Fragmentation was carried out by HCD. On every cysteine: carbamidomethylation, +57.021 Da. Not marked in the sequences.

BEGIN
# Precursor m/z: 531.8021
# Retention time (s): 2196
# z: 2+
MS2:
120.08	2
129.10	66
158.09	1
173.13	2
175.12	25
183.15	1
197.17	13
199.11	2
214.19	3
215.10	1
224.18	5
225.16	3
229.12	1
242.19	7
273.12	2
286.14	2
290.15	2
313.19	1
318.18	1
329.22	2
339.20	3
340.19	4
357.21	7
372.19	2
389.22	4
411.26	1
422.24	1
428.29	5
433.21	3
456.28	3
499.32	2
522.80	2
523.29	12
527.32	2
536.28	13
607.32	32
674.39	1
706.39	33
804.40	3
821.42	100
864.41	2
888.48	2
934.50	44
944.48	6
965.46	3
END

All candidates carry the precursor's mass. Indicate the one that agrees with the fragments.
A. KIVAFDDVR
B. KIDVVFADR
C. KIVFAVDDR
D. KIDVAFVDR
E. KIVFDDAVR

The peptide is KIDVAFVDR (D). Counting the matched b and y ions gives 7 for A, 10 for B, 6 for C, 14 for D and 5 for E.

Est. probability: 99%
Marked peaks: 120.08 -> imm F, 158.09 -> y1-NH3, 175.12 -> y1, 214.19 -> a2, 215.10 -> internal-DV, 224.18 -> b2-H2O, 225.16 -> b2-NH3, 229.12 -> internal-ID, 242.19 -> b2, 273.12 -> y2-NH3, 286.14 -> internal-DVA, 290.15 -> y2, 318.18 -> internal-VAF, 329.22 -> a3, 339.20 -> b3-H2O, 340.19 -> b3-NH3, 357.21 -> b3, 372.19 -> y3-NH3, 389.22 -> y3, 428.29 -> a4, 433.21 -> internal-DVAF, 456.28 -> b4, 499.32 -> a5, 522.80 -> precursor-H2O++, 523.29 -> precursor-NH3++, 527.32 -> b5, 536.28 -> y4, 607.32 -> y5, 674.39 -> b6, 706.39 -> y6, 804.40 -> y7-NH3, 821.42 -> y7, 888.48 -> b8, 934.50 -> y8